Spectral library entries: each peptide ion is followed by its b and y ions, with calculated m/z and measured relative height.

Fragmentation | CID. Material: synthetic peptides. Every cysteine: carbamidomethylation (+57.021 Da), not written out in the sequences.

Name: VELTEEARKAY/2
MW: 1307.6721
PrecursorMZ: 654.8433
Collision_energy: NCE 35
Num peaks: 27
182.081 1 y1
229.118 20 b2
253.118 3 y2
304.679 1 y5^2
342.202 8 b3
369.201 1 y6^2
381.213 5 y3
433.722 3 y7^2
443.250 5 b4
464.740 1 b8^2
528.788 9 b9^2
537.314 12 y4
540.788 100 y9^2
564.306 90 b10^2
572.293 3 b5
605.309 22 y10^2
608.352 23 y5
701.335 3 b6
737.394 30 y6
772.372 1 b7
866.437 33 y7
928.473 14 b8
967.484 40 y8
1056.568 11 b9
1080.568 26 y9
1127.605 1 b10
1209.611 1 y10

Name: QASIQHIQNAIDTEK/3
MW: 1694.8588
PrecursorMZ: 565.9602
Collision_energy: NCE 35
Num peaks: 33
189.105 1 y3^2
200.103 1 b2
276.155 1 y2
287.135 1 b3
303.161 2 y5^2
333.172 1 b6^2
338.679 2 y6^2
377.203 11 y3
389.714 4 b7^2
395.701 4 y7^2
400.219 2 b4
453.743 3 b8^2
459.730 7 y8^2
492.230 12 y4
510.765 1 b9^2
516.272 11 y9^2
528.278 5 b5
584.801 31 y10^2
605.314 30 y5
648.831 100 y11^2
660.339 7 b12^2
665.337 1 b6
676.351 8 y6
705.373 11 y12^2
710.863 1 b13^2
748.889 20 y13^2
775.384 2 b14^2
778.421 1 b7
784.407 5 y14^2
790.394 24 y7
906.479 1 b8
918.453 5 y8
1031.537 1 y9

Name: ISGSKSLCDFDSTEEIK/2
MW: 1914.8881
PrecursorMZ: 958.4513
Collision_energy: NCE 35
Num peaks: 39
345.177 4 b4
389.239 5 y3
417.213 1 b8^2
473.272 15 b5
518.282 6 y4
542.246 8 y9^2
548.261 1 b10^2
560.304 15 b6
605.774 2 b11^2
619.330 7 y5
622.261 1 y10^2
649.290 1 b12^2
673.388 26 b7
678.803 2 y11^2
699.814 4 b13^2
706.362 84 y6
764.335 4 b14^2
786.367 26 y13^2
821.389 29 y7
828.857 22 b15^2
833.419 17 b8
885.399 15 b16^2
901.909 52 y16^2
948.445 35 b9
968.457 49 y8
1083.484 36 y9
1095.514 16 b10
1210.541 70 b11
1243.515 69 y10
1297.573 7 b12
1356.599 41 y11
1398.621 6 b13
1443.631 100 y12
1527.663 11 b14
1571.726 5 y13
1656.706 26 b15
1658.758 3 y14
1715.779 2 y15
1769.790 11 b16

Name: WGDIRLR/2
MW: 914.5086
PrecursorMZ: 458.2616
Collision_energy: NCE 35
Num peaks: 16
175.119 9 y1
244.108 2 b2
279.198 100 y4^2
288.203 6 y2
314.664 2 b5^2
336.711 13 y5^2
359.135 2 b3
365.222 6 y6^2
371.206 1 b6^2
444.304 8 y3
472.219 1 b4
557.388 8 y4
628.320 3 b5
672.415 4 y5
729.437 2 y6
741.404 5 b6

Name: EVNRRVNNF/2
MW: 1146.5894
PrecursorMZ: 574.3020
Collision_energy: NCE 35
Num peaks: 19
166.086 2 y1
229.118 5 b2
280.129 5 y2
325.174 4 y5^2
328.185 7 b5^2
343.161 2 b3
394.172 6 y3
403.225 4 y6^2
434.741 15 b7^2
460.246 9 y7^2
493.241 48 y4
499.262 6 b4
509.781 100 y8^2
649.342 11 y5
655.363 4 b5
754.432 2 b6
805.443 1 y6
868.475 1 b7
919.486 1 y7

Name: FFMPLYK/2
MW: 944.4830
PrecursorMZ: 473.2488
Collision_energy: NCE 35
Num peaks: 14
147.113 1 y1
260.660 1 y4^2
295.144 34 b2
310.176 2 y2
326.180 1 y5^2
399.715 1 y6^2
423.260 1 y3
426.185 7 b3
520.313 25 y4
523.237 1 b4
636.321 1 b5
651.353 100 y5
798.422 10 y6
799.385 7 b6